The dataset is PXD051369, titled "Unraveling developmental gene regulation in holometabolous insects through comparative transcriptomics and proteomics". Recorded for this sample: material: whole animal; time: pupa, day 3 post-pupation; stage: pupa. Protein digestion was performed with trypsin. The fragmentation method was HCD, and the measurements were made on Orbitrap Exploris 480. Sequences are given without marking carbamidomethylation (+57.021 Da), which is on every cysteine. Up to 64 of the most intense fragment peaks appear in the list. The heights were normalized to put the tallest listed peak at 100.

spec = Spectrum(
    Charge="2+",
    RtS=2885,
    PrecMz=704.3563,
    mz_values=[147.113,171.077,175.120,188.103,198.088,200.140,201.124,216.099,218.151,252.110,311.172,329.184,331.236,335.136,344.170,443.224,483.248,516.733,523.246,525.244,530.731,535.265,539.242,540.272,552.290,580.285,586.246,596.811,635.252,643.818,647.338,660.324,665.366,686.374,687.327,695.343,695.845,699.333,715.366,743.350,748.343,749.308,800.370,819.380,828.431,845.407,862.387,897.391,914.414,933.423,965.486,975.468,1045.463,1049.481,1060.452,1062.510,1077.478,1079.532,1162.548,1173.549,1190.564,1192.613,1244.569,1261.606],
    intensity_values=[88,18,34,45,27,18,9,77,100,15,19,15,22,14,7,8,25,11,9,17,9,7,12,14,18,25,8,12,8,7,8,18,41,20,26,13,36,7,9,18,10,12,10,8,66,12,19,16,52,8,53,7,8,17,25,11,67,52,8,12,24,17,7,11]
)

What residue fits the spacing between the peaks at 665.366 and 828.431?
The step is 163.065; tyrosine (Y) has residue mass 163.063 and matches it.

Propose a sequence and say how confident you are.
1) NTLNHYGNYLAK 0.99

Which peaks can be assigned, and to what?
  147.113 y1
  188.103 a2
  198.088 b2-H2O
  200.140 y2-H2O
  201.124 y2-NH3
  216.099 b2
  218.151 y2
  252.110 NH internal
  311.172 b3-H2O
  329.184 b3
  331.236 y3
  335.136 YGN internal
  443.224 b4
  483.248 y8++
  530.731 b9-NH3++
  539.242 b9++
  540.272 y9++
  552.290 a5
  580.285 b5
  596.811 y10++
  647.338 y11++
  665.366 y6
  695.845 precursor-NH3++
  743.350 b6
  800.370 b7
  828.431 y7
  897.391 b8-NH3
  914.414 b8
  965.486 y8
  1049.481 a9
  1060.452 b9-NH3
  1062.510 y9-NH3
  1077.478 b9
  1079.532 y9
  1190.564 b10
  1192.613 y10
  1244.569 b11-NH3
  1261.606 b11

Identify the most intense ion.
The ion at m/z 218.151 is y2, corresponding to the last 2 residues (AK), charge 1+.

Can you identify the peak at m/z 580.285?
The signal at m/z 580.285 is annotated b5: the first 5 residues (NTLNH), charge 1+.

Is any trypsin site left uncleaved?
None present.

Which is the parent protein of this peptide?
procollagen-lysine 5-dioxygenase (A0A8R2GBG6), residues 279 to 290; it is shared, with other genes numbering 1.